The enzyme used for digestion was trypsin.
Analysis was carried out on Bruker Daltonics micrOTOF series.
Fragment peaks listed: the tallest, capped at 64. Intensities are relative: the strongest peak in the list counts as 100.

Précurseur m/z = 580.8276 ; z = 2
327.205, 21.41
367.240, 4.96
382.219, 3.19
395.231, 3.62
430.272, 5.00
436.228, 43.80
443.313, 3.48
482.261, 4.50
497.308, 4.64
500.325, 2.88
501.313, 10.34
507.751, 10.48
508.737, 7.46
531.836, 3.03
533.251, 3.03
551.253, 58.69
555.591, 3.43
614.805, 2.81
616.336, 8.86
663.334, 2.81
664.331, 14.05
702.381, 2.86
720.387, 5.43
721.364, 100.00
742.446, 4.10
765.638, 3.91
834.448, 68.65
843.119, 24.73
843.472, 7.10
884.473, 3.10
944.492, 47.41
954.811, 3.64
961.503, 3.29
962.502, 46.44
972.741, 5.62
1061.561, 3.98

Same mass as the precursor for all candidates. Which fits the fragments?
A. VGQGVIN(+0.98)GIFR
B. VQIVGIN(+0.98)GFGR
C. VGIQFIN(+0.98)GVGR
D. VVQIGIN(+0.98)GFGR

Select D (VVQIGIN(+0.98)GFGR). b and y ion matches: 1 for A, 6 for B, 2 for C and 9 for D.

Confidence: very strong
Peak identities: 327.205 [b3], 436.228 [y4], 497.308 [b5], 551.253 [y5], 664.331 [y6], 721.364 [y7], 834.448 [y8], 962.502 [y9], 1061.561 [y10]